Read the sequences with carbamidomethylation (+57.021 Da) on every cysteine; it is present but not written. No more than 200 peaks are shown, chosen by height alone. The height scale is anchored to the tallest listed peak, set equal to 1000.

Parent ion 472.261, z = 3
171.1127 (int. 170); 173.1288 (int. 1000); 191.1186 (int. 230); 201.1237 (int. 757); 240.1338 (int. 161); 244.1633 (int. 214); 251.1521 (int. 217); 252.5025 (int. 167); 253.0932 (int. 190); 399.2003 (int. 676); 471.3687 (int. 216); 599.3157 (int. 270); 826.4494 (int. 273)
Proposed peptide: GLSLFANLTVHDK (prob. 0.90)
Molecular formula: C64H103N17O19
Theoretical neutral mass: 1413.7616 Da
Matched intensity: 34%
Cleavages seen: 4 of 12
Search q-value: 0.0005
Order not fixed by the main ion series: G1-L2, S3-A6, N7-L8, T9-V10, H11-K13
Identified fragments: 171.11: b2 | 240.13: b3-H2O | 399.20: y3 | 599.32: y5 | 826.45: y7

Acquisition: Taxon: Pseudomonas aeruginosa PAO1. Recorded for this sample: material: cells; medium: M9 minimal medium; time: 16 h (mid-log phase). The protein sample was treated with trypsin for digestion. Instrument: Q Exactive.